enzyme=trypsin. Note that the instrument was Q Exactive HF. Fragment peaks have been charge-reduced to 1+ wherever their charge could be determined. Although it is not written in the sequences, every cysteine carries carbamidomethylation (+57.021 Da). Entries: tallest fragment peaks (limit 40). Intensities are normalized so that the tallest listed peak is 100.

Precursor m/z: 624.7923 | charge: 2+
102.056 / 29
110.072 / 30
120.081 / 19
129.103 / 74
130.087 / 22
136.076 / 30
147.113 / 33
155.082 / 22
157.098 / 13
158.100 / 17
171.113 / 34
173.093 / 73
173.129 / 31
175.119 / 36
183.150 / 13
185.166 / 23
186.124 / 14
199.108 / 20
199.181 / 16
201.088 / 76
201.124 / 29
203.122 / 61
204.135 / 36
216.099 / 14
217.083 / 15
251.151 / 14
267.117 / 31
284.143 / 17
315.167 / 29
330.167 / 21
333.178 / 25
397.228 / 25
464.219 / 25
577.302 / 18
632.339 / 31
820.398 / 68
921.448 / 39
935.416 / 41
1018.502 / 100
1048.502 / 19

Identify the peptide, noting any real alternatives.
AELDNELMEGK, probability 0.99

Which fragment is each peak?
{"y1": 147.113, "y2": 204.135, "y3": 333.178, "y4": 464.219, "y5": 577.302, "y8": 935.416, "y9": 1048.502, "b2": 201.088, "y1-H2O": 129.103, "y1-NH3": 130.087, "y2-H2O": 186.124, "y3-H2O": 315.167, "a2": 173.093, "immonium E": 102.056}

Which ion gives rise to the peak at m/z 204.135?
m/z 204.135 corresponds to y2, i.e. the last 2 residues (GK), charge 1+.

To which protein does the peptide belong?
Serine/threonine-protein kinase PRP4 homolog (Prp4k, Q61136), residues 119 to 129; the same sequence is also encoded elsewhere (other genes: 1).

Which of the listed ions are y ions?
y1, y2, y3, y4, y5, y8 and y9.